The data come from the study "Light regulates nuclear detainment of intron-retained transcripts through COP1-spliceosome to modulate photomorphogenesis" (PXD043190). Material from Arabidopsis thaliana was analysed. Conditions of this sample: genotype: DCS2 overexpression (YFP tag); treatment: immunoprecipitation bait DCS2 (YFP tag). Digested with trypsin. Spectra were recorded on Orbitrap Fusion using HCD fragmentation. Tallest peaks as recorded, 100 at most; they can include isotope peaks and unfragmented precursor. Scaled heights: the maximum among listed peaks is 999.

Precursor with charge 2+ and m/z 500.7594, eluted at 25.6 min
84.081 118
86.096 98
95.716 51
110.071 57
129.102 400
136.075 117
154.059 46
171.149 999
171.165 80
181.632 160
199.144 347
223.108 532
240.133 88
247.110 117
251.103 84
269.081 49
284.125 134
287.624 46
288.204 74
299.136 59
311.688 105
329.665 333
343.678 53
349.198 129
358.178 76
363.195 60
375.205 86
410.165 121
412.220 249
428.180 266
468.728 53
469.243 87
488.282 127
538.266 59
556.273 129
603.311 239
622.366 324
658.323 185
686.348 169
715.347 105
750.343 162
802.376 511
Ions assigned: [(84.081, "K-NH3 immonium"), (171.149, "a2+"), (199.144, "b2+"), (247.110, "y2+"), (284.125, "internal PGE"), (299.136, "internal SGPG"), (329.665, "y6++"), (358.178, "y7++"), (375.205, "y3+"), (412.220, "internal PGEK"), (658.323, "y6+"), (715.347, "y7+"), (802.376, "y8+")]
Best candidate: VVSGPGEKPM [very high, 99%]
Modified residues: none
Chemical formula: C43H73N11O14S
Calculated monoisotopic mass: 999.5059 Da
Precursor error: -1.7 ppm
Matched intensity: 46%
Bonds covered: 5 of 9
Measured neutral mass: 999.504 Da
Cleavage: one end was not made by the enzyme
Order not fixed by the main ion series: P5-E7, P9-M10